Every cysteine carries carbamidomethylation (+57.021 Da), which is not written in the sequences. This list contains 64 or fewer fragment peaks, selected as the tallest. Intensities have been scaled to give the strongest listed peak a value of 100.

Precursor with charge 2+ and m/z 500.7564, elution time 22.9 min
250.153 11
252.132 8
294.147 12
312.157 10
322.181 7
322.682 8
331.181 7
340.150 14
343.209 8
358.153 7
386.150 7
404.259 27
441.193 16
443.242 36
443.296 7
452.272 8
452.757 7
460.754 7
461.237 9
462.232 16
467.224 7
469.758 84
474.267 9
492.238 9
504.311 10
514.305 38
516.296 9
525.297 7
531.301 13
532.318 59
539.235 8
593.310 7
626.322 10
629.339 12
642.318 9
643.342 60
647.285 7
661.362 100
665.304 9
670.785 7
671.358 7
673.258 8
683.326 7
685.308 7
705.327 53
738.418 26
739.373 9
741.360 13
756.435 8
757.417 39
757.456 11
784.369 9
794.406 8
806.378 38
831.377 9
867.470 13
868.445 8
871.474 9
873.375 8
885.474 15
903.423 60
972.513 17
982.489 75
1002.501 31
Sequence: DQ[Ammonia-loss]LEQTKR
Match confidence: 0.35
Precursor neutral mass: 999.498 Da
Fragment assignments:
250.153 11 unknown
252.132 8 unknown
294.147 12 unknown
312.157 10 a3
322.181 7 y5-H2O++
322.682 8 unknown
331.181 7 y5++
340.150 14 b3
343.209 8 unknown
358.153 7 unknown
386.150 7 unknown
404.259 27 y3
441.193 16 unknown
443.242 36 y7++
443.296 7 unknown
452.272 8 unknown
452.757 7 unknown
460.754 7 unknown
461.237 9 unknown
462.232 16 unknown
467.224 7 unknown
469.758 84 unknown
474.267 9 unknown
492.238 9 p-NH3++
504.311 10 unknown
514.305 38 y4-H2O
516.296 9 unknown
525.297 7 unknown
531.301 13 unknown
532.318 59 y4
539.235 8 unknown
593.310 7 unknown
626.322 10 unknown
629.339 12 unknown
642.318 9 unknown
643.342 60 y5-H2O
647.285 7 unknown
661.362 100 y5
665.304 9 unknown
670.785 7 unknown
671.358 7 unknown
673.258 8 unknown
683.326 7 unknown
685.308 7 unknown
705.327 53 unknown
738.418 26 unknown
739.373 9 unknown
741.360 13 unknown
756.435 8 y6-H2O
757.417 39 y6-NH3
757.456 11 unknown
784.369 9 unknown
794.406 8 unknown
806.378 38 unknown
831.377 9 unknown
867.470 13 y7-H2O
868.445 8 y7-NH3
871.474 9 unknown
873.375 8 unknown
885.474 15 y7
903.423 60 unknown
972.513 17 unknown
982.489 75 unknown
1002.501 31 unknown

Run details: The material is from Mus musculus. Sample conditions: material: bone marrow myeloma cells; treatment: immunoprecipitation with anti-YBX1 antibody; extract: YBX1 immunoprecipitate, in-gel trypsin digest. The sample was digested using trypsin. The instrument in this experiment was Q Exactive HF; ions were fragmented by CID.